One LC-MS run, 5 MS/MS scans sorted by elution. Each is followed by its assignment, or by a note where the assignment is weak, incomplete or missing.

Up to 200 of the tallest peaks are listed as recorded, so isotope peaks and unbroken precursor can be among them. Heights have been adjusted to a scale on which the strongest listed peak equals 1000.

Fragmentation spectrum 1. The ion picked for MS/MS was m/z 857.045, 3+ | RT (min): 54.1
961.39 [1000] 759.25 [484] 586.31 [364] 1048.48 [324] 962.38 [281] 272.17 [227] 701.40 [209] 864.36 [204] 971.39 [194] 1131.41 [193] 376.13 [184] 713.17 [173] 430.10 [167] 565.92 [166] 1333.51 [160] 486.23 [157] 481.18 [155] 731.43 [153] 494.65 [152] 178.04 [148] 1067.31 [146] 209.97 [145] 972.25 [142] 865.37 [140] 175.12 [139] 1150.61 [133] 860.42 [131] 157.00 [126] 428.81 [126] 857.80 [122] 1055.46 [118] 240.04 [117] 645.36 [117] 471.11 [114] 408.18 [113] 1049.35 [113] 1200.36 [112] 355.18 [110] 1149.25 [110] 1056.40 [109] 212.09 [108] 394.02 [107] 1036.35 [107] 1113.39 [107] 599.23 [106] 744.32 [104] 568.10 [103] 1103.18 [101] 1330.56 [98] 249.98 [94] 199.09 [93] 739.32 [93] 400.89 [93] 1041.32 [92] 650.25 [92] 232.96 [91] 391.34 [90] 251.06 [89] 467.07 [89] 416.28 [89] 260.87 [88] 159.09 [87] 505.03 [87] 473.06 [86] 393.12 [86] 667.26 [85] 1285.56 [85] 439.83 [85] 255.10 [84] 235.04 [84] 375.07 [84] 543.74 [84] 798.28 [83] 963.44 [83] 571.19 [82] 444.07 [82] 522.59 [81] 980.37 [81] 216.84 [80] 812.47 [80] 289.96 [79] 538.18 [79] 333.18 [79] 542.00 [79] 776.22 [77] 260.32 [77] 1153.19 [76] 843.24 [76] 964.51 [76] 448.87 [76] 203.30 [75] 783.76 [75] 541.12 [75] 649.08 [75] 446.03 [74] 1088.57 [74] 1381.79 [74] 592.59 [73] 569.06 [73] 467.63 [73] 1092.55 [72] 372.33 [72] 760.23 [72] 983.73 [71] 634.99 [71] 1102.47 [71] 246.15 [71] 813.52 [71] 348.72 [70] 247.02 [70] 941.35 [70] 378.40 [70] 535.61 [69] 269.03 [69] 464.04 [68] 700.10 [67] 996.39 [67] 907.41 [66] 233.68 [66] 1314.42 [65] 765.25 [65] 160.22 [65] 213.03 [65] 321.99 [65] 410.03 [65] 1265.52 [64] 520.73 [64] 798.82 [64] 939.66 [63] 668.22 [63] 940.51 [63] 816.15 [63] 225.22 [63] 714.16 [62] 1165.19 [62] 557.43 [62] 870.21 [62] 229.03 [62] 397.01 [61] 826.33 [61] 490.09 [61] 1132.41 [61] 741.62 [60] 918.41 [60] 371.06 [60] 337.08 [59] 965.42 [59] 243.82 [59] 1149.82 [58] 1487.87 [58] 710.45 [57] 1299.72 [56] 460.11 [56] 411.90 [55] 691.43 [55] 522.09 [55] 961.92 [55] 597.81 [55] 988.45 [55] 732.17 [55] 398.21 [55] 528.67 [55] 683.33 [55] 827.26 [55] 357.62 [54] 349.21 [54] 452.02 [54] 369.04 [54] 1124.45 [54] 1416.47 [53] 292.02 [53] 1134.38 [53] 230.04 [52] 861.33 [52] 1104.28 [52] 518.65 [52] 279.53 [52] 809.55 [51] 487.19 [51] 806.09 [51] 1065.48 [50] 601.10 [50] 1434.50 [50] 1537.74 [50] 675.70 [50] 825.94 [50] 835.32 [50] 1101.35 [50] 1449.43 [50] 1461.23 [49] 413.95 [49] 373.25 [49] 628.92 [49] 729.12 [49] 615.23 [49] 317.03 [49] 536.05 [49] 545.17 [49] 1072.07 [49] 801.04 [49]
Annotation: 159.09: b2 | 175.12: y1 | 255.10: y2-NH3 or b3-NH3 | 272.17: y2 or b3 | 481.18: y8++ or b8++ | 586.31: y5 | 667.26: y12++ or b11++ | 683.33: y6-H2O | 701.40: y6 | 864.36: y7 or b7 | 961.39: b8 or y8 | 1048.48: y9 | 1049.35: y9 M+1 | 1333.51: b11
Peptide call: SAIIM(cam)MC(cam)PDC(cam)PSTSPYDLSNPR (prob. 35%); else SAIIMM(cam)C(cam)PDC(cam)PSTSPYDLSNPR (prob. 25%); else SAIIMMC(cam)PD(cam)C(cam)PSTSPYDLSNPR (prob. 10%); else (cam)-SAIIMMC(cam)PDC(cam)PSTSPYDLSNPR (prob. 5%)
These differ only in where the modification sits.

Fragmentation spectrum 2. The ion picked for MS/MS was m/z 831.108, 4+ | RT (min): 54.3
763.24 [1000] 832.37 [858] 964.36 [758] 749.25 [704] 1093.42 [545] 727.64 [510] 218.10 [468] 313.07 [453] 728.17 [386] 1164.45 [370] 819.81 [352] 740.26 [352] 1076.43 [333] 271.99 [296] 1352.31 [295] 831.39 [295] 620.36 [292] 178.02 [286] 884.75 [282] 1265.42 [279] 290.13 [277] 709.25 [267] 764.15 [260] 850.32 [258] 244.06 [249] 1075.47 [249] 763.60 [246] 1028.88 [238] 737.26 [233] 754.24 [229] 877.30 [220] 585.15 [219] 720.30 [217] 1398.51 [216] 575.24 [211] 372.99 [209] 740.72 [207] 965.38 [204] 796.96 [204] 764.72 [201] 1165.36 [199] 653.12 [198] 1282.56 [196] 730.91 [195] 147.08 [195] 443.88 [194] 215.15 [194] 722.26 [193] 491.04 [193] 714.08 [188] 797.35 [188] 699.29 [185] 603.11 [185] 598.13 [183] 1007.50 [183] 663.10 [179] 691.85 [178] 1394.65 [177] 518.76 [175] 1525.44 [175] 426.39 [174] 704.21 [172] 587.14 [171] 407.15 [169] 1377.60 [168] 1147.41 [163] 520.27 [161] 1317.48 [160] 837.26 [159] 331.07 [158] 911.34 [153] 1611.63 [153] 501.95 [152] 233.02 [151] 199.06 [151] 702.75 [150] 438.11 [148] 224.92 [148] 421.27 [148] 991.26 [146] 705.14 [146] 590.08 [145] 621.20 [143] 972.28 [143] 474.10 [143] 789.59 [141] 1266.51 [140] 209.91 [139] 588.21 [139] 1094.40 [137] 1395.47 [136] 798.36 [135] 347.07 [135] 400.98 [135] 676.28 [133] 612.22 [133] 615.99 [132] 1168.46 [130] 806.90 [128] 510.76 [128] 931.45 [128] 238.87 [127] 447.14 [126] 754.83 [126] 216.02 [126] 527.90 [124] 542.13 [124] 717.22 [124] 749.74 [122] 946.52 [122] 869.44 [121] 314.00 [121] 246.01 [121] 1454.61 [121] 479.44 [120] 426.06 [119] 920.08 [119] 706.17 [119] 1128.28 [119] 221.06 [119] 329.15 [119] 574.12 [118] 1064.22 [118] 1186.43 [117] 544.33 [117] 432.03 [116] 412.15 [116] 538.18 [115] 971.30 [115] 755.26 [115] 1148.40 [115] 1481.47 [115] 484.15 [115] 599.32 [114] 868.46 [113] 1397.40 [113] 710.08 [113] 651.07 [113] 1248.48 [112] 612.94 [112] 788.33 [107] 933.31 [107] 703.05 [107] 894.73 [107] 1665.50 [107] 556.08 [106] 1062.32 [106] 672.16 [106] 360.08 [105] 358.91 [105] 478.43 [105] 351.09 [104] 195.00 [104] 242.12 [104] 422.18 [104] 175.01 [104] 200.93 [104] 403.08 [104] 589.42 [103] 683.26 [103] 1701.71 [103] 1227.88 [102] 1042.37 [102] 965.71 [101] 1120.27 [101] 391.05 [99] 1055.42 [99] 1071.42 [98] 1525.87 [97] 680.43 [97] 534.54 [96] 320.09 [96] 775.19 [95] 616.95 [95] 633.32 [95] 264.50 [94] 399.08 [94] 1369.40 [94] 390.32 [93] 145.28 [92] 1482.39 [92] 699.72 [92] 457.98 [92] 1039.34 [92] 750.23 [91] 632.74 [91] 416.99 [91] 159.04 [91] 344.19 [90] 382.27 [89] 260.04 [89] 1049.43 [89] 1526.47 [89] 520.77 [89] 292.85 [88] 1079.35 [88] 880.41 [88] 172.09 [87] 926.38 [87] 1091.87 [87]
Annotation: 147.08: y1 | 218.10: y2 | 313.07: y3-H2O | 331.07: y3 | 447.14: b3 | 727.64: b12++ | 749.25: y6 | 763.24: b13++ | 819.81: b14++ | 850.32: y7 | 964.36: y8 | 965.38: y8 M+1 | 1028.88: b17++ | 1076.43: y9-NH3 | 1079.35: b18++ | 1093.42: y9 | 1094.40: y9 M+1 | 1147.41: y10-NH3 | 1148.40: y10-NH3 M+1 | 1164.45: y10 | 1165.36: y10 M+1 | 1248.48: y11-NH3 | 1265.42: y11 | 1266.51: y11 M+1 | 1282.56: b10 | 1454.61: b12
Peptide call: (cam)-TKC(cam)DRWSGFSDGAIEC(cam)ETAENTEEC(cam)IAK (prob. 25%); else TKC(cam)D(cam)RWSGFSDGAIEC(cam)ETAENTEEC(cam)IAK (prob. 20%); else TK(cam)C(cam)DRWSGFSDGAIEC(cam)ETAENTEEC(cam)IAK (prob. 10%)
These differ only in where the modification sits.

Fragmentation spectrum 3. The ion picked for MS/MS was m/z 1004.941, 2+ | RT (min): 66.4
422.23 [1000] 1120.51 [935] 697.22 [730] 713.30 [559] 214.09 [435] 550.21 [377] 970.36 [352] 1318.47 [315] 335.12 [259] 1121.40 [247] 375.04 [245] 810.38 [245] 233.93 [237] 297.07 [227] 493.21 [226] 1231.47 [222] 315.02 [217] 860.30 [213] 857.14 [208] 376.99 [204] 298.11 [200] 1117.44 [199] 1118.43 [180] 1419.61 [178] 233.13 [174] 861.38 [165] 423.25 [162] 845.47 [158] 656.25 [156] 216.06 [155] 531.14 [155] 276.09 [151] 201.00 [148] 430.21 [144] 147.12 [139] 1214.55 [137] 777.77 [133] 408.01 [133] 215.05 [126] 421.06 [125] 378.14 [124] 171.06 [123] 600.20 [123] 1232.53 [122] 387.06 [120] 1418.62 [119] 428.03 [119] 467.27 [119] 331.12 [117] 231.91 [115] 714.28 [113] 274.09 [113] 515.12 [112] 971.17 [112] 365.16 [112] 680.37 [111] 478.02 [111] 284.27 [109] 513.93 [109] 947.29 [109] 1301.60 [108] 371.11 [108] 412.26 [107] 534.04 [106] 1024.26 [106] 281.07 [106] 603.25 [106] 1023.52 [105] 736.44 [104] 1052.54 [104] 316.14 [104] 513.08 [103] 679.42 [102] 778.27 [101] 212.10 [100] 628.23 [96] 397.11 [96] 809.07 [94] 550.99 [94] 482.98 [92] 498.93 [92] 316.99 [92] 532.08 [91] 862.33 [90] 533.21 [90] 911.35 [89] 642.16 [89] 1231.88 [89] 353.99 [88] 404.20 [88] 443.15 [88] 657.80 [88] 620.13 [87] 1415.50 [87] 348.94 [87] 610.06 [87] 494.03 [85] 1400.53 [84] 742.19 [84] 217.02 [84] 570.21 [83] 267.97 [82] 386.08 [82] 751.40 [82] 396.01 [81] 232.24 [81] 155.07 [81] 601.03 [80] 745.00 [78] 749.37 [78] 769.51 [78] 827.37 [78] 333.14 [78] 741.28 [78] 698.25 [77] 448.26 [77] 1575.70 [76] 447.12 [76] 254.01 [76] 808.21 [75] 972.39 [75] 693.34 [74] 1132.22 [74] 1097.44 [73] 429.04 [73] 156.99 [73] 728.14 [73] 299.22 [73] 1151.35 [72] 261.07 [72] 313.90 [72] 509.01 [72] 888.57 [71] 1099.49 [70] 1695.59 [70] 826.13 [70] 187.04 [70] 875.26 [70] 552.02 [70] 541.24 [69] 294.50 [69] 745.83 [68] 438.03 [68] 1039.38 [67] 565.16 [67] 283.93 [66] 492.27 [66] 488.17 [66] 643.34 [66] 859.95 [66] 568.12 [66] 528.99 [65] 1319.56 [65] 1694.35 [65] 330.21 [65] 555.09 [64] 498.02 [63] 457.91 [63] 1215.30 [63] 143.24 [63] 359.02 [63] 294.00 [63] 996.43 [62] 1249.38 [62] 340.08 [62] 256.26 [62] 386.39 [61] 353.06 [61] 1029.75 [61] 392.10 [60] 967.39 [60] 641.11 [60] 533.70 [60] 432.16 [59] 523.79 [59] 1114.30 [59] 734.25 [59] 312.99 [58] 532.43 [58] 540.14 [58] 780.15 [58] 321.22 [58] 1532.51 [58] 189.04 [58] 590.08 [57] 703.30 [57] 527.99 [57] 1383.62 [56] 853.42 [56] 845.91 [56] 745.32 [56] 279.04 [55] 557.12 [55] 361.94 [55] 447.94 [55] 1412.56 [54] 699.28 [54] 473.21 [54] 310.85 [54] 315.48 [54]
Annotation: 147.12: y1 | 214.09: b2 | 216.06: y2-H2O | 233.93: y2 | 297.07: b3-H2O | 315.02: b3 | 335.12: y3 | 422.23: y4 | 423.25: y4 M+1 | 430.21: b4 | 550.21: y5 | 590.08: b5 | 697.22: y6 | 698.25: y6 M+1 | 778.27: b7 | 810.38: y7 | 875.26: b8-NH3 | 970.36: y8 | 971.17: y8 M+1 | 1039.38: b9 | 1099.49: y9-H2O | 1117.44: y9 | 1231.47: y10 | 1318.47: y11 | 1319.56: y11 M+1 | 1419.61: y12
Peptide call: (carb)-AVTDC(cam)TSNFC(cam)LFQSTSK (prob. 80%)

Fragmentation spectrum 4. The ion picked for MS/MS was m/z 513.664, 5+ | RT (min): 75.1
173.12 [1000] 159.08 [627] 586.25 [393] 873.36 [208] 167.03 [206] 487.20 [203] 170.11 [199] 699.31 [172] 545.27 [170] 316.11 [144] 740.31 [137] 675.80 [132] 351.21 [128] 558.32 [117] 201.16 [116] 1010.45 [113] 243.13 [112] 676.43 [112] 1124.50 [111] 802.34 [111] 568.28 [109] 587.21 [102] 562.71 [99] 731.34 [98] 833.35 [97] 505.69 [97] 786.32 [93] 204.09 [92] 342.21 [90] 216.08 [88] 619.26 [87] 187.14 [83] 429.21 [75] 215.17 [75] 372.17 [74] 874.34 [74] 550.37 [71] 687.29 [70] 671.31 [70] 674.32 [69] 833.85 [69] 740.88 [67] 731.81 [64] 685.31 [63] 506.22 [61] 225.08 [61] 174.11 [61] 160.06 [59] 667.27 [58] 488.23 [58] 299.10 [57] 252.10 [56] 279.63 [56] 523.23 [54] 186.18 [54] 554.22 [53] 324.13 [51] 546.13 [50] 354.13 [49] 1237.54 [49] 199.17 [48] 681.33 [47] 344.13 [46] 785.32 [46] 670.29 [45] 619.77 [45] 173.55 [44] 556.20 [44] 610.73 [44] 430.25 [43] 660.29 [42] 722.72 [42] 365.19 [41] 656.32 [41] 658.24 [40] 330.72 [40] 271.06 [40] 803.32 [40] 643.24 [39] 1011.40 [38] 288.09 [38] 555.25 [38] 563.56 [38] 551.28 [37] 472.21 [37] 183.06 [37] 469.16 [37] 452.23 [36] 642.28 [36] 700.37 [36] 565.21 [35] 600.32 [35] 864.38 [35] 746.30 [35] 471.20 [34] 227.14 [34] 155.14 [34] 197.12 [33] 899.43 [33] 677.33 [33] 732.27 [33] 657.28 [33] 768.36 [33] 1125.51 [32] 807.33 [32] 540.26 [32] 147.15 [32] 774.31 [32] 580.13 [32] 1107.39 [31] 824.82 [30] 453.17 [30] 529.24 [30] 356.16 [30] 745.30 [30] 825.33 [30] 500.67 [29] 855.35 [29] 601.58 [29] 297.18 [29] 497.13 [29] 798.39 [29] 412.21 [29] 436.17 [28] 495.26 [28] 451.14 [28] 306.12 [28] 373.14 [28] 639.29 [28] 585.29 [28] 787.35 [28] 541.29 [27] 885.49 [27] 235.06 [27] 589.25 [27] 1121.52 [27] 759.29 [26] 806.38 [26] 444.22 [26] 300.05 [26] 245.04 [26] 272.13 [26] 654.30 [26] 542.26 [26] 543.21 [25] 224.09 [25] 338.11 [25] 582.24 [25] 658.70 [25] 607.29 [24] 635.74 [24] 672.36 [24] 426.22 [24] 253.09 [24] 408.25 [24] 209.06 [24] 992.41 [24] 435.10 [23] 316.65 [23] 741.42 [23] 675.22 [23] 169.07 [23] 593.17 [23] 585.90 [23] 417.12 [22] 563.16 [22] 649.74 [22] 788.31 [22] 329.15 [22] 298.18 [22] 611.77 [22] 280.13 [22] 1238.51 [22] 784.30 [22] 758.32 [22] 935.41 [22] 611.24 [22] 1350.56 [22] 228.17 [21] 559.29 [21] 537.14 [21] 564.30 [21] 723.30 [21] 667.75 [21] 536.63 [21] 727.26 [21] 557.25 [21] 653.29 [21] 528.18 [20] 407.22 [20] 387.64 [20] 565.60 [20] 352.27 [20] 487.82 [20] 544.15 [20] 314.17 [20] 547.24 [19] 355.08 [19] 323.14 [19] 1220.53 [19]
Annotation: 147.15: y1 | 159.08: imm W | 173.12: a2 | 187.14: y2-NH3 | 201.16: b2 | 204.09: y2 | 351.21: y3 | 352.27: y3 M+1 | 505.69: y8++ | 545.27: y4 | 546.13: y4 M+1 | 562.71: y9++ | 619.26: y10++ | 674.32: y5 | 675.22: y5 M+1 | 675.80: y11++ | 687.29: b7 | 731.34: y12-H2O++ | 740.31: y12++ | 786.32: b8 | 787.35: b8 M+1 | 802.34: y6 | 803.32: y6 M+1 | 833.35: y13++ | 873.36: y7 | 874.34: y7 M+1 | 899.43: b9 | 1010.45: y8 | 1011.40: y8 M+1 | 1124.50: y9 | 1237.54: y10 | 1238.51: y10 M+1
Peptide call: TVGGKEDVIWELLNHAQEH(cam)FGK (prob. 55%); else TVGGKEDVIWELLNHAQE(cam)HFGK (prob. 20%)
These differ only in where the modification sits.

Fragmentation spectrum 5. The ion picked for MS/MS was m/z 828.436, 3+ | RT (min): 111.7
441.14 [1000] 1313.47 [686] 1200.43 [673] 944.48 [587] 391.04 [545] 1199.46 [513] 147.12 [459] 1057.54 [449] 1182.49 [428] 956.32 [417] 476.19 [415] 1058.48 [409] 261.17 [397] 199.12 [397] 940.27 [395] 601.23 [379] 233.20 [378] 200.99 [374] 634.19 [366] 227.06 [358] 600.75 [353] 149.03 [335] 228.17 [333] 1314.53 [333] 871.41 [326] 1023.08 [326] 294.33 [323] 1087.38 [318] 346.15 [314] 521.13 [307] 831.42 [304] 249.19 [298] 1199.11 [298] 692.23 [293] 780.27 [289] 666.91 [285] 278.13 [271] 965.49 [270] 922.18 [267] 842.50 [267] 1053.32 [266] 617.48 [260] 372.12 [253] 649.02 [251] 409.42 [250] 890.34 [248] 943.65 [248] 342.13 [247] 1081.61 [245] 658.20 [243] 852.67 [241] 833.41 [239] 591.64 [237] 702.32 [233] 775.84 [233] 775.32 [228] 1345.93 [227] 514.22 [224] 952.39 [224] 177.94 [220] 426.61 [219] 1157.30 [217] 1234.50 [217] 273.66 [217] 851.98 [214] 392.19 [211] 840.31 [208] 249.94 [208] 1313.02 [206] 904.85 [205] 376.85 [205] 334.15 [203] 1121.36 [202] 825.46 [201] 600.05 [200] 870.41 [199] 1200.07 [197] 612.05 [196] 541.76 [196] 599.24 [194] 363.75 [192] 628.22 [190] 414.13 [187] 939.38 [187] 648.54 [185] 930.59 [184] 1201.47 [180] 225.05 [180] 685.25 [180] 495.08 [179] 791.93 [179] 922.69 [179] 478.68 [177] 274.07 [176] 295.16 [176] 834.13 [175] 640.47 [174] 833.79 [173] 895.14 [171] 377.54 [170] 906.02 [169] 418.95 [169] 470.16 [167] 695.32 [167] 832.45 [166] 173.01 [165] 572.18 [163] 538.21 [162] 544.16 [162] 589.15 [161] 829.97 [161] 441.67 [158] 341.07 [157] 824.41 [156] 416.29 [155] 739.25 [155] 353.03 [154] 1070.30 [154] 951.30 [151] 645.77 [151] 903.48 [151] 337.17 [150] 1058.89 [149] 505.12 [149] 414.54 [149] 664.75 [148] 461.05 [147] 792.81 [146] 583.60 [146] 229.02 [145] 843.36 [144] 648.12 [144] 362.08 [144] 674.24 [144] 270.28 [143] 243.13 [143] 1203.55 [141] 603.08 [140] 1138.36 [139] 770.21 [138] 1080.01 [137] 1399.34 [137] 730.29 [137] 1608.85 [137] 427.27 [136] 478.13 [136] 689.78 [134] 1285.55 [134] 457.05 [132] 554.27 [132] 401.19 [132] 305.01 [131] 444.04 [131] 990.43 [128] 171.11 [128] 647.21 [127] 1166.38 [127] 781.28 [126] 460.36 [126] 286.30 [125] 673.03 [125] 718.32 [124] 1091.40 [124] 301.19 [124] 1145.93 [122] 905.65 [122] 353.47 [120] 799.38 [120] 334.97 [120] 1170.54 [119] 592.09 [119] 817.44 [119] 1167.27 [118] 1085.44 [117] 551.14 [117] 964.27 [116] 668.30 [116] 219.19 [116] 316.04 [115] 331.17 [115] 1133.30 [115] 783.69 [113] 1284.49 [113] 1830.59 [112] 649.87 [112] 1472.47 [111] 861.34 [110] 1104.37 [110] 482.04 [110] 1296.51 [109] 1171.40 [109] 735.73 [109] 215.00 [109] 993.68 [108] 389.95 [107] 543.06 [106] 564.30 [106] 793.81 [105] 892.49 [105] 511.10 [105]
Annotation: 147.12: y1 | 233.20: a2 | 243.13: b2-H2O | 261.17: b2 | 294.33: y2 | 441.14: y3 | 554.27: y4 | 601.23: b10++ | 628.22: b5 | 831.42: y6 | 832.45: y6 M+1 | 871.41: b7 or y14++ | 944.48: y7 | 965.49: b16++ | 1057.54: y8 | 1085.44: b9 | 1170.54: y9 | 1171.40: y9 M+1 | 1200.43: b10 | 1201.47: b10 M+1 | 1313.47: b11 | 1314.53: b11 M+1
Peptide call: LFN(deam)DHDQLTDLILLNYIFFK (prob. 90%)
PTMs: deamidation on N3; Cleavages seen: 12 of 19; Residues whose order the peaks leave open: L1-F2, N3-H5, D6-T9, N15-Y16

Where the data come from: Protein digestion was performed with trypsin. Precursor fragmentation: HCD. Fragment tolerance: 0.5 m/z.